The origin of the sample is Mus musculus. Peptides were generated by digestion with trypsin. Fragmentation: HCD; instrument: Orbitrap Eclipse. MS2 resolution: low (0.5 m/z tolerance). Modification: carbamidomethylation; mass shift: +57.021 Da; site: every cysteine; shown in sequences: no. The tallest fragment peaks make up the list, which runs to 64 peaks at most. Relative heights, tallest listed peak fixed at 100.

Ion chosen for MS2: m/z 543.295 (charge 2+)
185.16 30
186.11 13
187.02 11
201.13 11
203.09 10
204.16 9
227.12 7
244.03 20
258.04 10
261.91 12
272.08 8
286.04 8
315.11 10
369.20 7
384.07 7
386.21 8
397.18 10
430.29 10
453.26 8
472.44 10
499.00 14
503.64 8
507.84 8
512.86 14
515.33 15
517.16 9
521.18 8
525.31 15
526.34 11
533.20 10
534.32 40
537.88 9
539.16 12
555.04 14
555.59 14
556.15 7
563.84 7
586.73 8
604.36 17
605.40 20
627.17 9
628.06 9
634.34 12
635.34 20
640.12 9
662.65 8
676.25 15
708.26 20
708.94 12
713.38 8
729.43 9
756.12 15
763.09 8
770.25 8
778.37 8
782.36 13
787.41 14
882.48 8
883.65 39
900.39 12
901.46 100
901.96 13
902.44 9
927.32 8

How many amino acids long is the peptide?
Residue count: 11.

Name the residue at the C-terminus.
Lysine (K)

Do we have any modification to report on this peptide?
The answer is no.

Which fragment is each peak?
386.21 y4 | 515.33 y5 +E | 729.43 y7 +TL | 901.46 y9 +GD | 507.84 y10++ +I | 185.16 b2 +AI | 227.12 y2-NH3 | 369.20 y4-NH3 | 315.11 y3 or y6++ | 534.32 parent-H2O++

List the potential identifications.
AIGDTLEAAPK
Confidence: confident, 99%

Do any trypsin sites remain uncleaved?
None.

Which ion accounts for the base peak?
That peak, m/z 901.46, is y9: the last 9 residues (GDTLEAAPK), charge 1+.

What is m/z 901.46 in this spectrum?
The ion at m/z 901.46 is y9, corresponding to the last 9 residues (GDTLEAAPK), charge 1+.